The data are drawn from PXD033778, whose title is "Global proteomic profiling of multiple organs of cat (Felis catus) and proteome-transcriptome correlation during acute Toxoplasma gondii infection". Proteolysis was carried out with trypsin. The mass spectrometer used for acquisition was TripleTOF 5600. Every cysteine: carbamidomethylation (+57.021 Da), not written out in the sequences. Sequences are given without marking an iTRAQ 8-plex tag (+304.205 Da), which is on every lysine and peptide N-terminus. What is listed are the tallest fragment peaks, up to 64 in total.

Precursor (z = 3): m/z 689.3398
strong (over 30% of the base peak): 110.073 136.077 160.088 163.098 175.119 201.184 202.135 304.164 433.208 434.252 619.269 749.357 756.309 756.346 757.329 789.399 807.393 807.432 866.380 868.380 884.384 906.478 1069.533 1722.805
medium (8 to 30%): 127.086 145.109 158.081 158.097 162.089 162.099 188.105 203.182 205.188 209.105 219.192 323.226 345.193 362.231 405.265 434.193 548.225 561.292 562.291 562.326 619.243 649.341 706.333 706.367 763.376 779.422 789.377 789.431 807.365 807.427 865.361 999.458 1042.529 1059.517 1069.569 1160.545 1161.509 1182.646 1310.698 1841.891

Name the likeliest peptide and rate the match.
EQSGTVYLQHADEER, 0.99

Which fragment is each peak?
110.073 -> imm H | 136.077 -> imm Y | 175.119 -> y1 | 209.105 -> int HA | 304.164 -> y2 | 433.208 -> y3 | 434.252 -> b1 | 548.225 -> y4 | 619.269 -> y5 | 649.341 -> b3 | 706.367 -> b4 | 779.422 -> a5 | 789.399 -> b5-H2O | 807.427 -> b5 | 866.380 -> y7-H2O | 884.384 -> y7 | 906.478 -> b6 | 1069.533 -> b7 | 1160.545 -> y9 | 1182.646 -> b8 | 1310.698 -> b9

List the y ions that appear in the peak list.
y1, y2, y3, y4, y5, y7 and y9.

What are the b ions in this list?
b1, b3, b4, b5, b6, b7, b8 and b9.